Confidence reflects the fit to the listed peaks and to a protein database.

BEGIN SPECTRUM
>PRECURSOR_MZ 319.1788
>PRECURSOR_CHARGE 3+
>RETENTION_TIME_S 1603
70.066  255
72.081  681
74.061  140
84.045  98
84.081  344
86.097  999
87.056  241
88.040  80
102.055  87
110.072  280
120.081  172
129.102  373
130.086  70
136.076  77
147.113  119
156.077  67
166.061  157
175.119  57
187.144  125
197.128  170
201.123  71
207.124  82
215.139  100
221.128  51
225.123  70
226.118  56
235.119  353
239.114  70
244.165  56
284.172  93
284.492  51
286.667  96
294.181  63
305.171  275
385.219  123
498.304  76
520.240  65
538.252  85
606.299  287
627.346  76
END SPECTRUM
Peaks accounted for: 147.11: y(1)+ | 74.06: y(1)++ | 284.17: y(2)+ | 385.22: y(3)+ | 498.30: y(4)+ | 627.35: y(5)+ | 129.10: y(1)-H2O+ | 130.09: y(1)-NH3+ | 305.17: y(5)-H2O++ | 87.06: a(1)+ | 84.05: immonium E-H2O | 84.08: immonium K-NH3 | 86.10: immonium L/I | 102.06: immonium E | 110.07: immonium H
Suggested sequence: NTLEITHK
ID confidence: 99%
Other possibilities: none in contention
Formula: C41H70N12O14
Cleavages seen: 5 of 7
Neutral mass: 954.515 Da

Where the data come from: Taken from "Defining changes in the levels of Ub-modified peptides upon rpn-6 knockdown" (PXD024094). Taxonomy: Caenorhabditis elegans. The sample: material: whole worms; genotype: wild type; time: day 5 of adulthood; extract: diGly (K-ε-GG) peptide enrichment; treatment: vector RNAi (control). Digested with trypsin. Setup: Q Exactive HF, HCD.